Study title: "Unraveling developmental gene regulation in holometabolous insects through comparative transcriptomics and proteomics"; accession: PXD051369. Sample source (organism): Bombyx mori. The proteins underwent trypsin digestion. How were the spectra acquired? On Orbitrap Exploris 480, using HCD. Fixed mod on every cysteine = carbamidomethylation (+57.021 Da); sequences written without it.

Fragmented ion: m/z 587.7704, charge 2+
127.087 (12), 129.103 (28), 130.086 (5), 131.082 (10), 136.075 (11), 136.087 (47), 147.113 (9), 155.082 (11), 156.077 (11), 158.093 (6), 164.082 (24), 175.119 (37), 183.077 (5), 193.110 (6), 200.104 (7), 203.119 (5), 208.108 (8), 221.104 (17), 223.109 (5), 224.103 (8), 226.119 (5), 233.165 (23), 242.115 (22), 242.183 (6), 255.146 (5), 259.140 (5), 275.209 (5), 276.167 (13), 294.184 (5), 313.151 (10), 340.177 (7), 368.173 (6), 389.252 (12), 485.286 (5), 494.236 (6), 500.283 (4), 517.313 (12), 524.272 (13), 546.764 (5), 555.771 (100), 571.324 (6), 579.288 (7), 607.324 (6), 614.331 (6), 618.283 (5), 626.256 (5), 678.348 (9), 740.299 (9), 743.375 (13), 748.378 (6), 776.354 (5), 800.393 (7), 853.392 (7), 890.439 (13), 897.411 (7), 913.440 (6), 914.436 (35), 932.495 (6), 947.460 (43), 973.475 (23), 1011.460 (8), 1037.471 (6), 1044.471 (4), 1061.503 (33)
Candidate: (+26.02)-HGFEENLM(+15.99)R, probability 0.75
Observed mass: 1173.526 Da
Ion assignments: 175.119 y1, 1011.460 y8, 164.082 b1, 221.104 b2, 368.173 b3, 626.256 b5, 740.299 b6, 853.392 b7, 158.093 y1-NH3, 485.286 y4-CH4SO, 614.331 y5-CH4SO, 743.375 y6-CH4SO, 890.439 y7-CH4SO, 947.460 y8-CH4SO, 136.087 a1, 193.110 a2, 340.177 a3, 555.771 precursor-CH4SO++